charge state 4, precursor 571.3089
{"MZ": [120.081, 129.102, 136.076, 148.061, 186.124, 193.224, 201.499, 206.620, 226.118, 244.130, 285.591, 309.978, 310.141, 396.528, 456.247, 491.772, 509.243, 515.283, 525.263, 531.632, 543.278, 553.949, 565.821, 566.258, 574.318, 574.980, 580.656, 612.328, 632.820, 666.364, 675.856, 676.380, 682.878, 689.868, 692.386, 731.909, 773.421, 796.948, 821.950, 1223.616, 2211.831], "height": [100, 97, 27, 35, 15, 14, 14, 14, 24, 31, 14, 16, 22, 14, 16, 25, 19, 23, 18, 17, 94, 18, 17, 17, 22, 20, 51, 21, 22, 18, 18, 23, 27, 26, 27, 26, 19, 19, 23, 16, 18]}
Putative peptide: DKEGIPPDQQRLIFAGKQLE
Conf.: strong
Formula: C101H164N28O32 | Intensity explained: 47% | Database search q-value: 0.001 | Observed mass: 2281.206 Da
Annotation:
120.081: imm(F)
543.278: b5
580.656: y15+++
148.061: y1
244.130: b2
226.118: b2-H2O
515.283: a5
821.950: y14++
632.820: b11++
574.318: y5
310.141: internal PPD
773.421: y13++
525.263: b5-H2O
566.258: internal PPDQQ
186.124: internal GK

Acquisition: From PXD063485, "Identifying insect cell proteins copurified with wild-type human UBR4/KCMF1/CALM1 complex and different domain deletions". The sample was sourced from Trichoplusia ni. Protease used: Asp-N. The spectra come from Orbitrap Exploris 480, and fragmentation was by HCD.